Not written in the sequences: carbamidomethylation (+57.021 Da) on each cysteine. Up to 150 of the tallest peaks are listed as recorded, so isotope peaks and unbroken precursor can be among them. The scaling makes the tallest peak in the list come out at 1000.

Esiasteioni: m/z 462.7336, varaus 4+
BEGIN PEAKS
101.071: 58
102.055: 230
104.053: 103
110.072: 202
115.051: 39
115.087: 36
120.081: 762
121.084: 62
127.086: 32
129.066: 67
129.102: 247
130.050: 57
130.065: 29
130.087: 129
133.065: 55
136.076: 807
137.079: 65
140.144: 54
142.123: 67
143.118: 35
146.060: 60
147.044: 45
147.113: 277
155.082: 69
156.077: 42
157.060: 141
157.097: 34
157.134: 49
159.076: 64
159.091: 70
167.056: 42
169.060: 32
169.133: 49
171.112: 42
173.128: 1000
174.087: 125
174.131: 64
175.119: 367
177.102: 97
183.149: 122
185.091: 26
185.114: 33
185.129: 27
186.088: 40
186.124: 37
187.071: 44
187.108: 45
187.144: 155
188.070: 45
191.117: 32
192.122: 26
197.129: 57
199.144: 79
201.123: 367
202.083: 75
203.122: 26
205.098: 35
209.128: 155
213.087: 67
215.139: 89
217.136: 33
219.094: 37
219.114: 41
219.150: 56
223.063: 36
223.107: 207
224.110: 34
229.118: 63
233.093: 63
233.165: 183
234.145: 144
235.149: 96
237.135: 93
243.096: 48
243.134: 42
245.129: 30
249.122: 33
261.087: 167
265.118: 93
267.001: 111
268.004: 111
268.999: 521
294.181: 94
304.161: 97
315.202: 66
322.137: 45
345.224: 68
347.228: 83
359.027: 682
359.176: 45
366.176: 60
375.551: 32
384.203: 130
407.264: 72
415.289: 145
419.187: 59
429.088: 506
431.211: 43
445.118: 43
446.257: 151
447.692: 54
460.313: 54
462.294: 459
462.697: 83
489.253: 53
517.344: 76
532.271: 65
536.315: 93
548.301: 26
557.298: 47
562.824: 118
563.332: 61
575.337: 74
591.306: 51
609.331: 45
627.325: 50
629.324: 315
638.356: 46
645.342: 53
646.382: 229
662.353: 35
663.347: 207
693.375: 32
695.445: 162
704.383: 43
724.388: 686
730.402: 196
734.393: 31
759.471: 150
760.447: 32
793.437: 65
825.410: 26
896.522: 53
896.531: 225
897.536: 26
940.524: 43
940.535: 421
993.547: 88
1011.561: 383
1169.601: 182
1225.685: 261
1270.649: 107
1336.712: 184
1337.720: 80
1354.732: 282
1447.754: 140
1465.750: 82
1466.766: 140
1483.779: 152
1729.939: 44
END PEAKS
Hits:
#1 NSYEETLDHLETLKR [0.50]
#2 NSYEETLDHLETIKR [0.50]
Precursor neutral mass: 1846.905 Da
Explained peaks, taking the likeliest candidate:
102.055	immonium E
110.072	immonium H
136.076	immonium Y
137.079	immonium Y iso1
174.087	a2
175.119	y1
202.083	b2
366.176	int(LDH)
375.551	y9^3+
517.344	y4
562.824	y9^2+
646.382	y5
759.471	y6
896.531	y7
897.536	y7 iso1
993.547	y8-H2O
1011.561	y8
1225.685	y10
1336.712	y11-H2O
1337.720	y11-H2O iso1
1354.732	y11
1465.750	y12-H2O
1466.766	y12-NH3
1483.779	y12

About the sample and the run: Source species: Danio rerio. Experimental condition: material: larval heads. Digestion was done with trypsin. Measurements were performed with Q Exactive as the instrument. Multiply charged fragments may be listed at their singly charged m/z, since the data were charge-deconvoluted.